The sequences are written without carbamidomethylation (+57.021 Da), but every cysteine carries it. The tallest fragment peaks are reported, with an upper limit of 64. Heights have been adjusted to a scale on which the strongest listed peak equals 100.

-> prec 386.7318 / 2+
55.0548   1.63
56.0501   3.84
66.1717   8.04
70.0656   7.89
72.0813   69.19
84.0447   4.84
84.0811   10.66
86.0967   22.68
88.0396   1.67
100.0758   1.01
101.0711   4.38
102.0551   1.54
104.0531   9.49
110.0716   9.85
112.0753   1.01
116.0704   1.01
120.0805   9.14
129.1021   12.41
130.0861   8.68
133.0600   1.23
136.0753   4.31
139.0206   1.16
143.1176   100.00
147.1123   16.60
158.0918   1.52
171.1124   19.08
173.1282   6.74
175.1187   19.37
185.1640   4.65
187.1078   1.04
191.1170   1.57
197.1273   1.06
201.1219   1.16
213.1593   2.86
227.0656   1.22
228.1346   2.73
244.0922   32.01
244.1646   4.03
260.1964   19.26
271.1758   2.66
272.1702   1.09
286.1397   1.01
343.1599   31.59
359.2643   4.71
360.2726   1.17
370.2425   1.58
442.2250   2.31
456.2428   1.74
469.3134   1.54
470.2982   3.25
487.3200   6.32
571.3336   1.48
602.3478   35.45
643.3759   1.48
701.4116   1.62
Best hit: AVDQVIK
Reliability: very high
Precursor mass error: -0.0 ppm
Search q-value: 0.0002
Protein: Phosphatidylinositol 4-phosphate 3-kinase C2 domain-containing subunit alpha (Pik3c2a, Q61194)
Location: 574-580
Precursor neutral mass: 771.449 Da
Residues whose order the peaks leave open: none
Fragment assignments:
  147.1123 y1
  260.1964 y2
  359.2643 y3
  487.3200 y4
  244.1646 y4 2+
  602.3478 y5
  701.4116 y6
  171.1124 b2
  286.1397 b3
  129.1021 y1-H2O
  130.0861 y1-NH3
  469.3134 y4-H2O
  470.2982 y4-NH3
  143.1176 a2
  185.1640 internal-VI-CO
  213.1593 internal-VI
  228.1346 internal-QV
  244.0922 internal-DQ
  343.1599 internal-VDQ
  442.2250 internal-VDQV
  456.2428 internal-DQVI
  72.0813 V immonium
  84.0447 Q-NH3 immonium
  84.0811 K-NH3 immonium
  86.0967 L/I immonium
  88.0396 D immonium
  101.0711 Q immonium

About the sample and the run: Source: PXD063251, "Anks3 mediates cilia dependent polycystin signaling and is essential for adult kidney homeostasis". Species sampled: Mus musculus. Conditions of this sample: strain: Pkd1 flox/flox; Pax8rtTA; TetOCre; material: primary kidney cell culture; extract: anti-Anks3 immunoprecipitate, 75 kDa gel band. Proteins were digested with trypsin. Recorded on Q Exactive Plus.